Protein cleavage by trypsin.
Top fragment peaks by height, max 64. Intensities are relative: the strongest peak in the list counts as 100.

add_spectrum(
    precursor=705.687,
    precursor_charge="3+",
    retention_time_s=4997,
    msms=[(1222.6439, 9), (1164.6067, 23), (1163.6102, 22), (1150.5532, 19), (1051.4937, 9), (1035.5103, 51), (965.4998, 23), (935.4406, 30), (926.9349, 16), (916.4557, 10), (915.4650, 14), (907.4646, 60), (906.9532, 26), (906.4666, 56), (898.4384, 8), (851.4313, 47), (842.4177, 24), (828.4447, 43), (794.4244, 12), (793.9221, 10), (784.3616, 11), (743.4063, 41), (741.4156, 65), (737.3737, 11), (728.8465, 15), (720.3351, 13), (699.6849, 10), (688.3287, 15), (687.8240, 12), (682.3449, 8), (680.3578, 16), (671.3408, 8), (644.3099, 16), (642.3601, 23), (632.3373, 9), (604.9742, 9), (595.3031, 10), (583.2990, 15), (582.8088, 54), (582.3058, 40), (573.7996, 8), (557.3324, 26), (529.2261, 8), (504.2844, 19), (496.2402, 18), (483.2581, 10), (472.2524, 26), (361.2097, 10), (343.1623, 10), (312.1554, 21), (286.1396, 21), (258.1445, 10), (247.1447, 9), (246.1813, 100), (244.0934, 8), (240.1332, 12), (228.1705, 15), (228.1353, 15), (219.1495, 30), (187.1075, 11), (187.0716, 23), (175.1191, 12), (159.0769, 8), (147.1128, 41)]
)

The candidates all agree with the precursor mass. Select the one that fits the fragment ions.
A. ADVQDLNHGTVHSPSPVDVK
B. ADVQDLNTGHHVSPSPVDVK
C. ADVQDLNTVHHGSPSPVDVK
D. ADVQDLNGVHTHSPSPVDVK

A = ADVQDLNHGTVHSPSPVDVK. b and y ions matched: 22 for A, 18 for B, 17 for C and 20 for D.

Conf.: secure
Assignments:
147.1128 → y1
246.1813 → y2
361.2097 → y3
557.3324 → y5
741.4156 → y7
828.4447 → y8
965.4998 → y9
483.2581 → y9²⁺
1222.6439 → y12
680.3578 → y13²⁺
737.3737 → y14²⁺
793.9221 → y15²⁺
851.4313 → y16²⁺
915.4650 → y17²⁺
187.0716 → b2
286.1396 → b3
529.2261 → b5
1051.4937 → b10
1150.5532 → b11
644.3099 → b12²⁺
687.8240 → b13²⁺
935.4406 → b18²⁺
228.1705 → y2-H2O
671.3408 → y13-H2O²⁺
842.4177 → y16-H2O²⁺
906.4666 → y17-H2O²⁺
906.9532 → y17-NH3²⁺
926.9349 → b18-NH3²⁺
159.0769 → a2
258.1445 → a3
699.6849 → precursor-H2O³⁺
228.1353 → int. VQ
244.0934 → int. QD
312.1554 → int. PVD
343.1623 → int. DVQ
496.2402 → int. PSPVD
688.3287 → b13²⁺ iso1
794.4244 → y15²⁺ iso1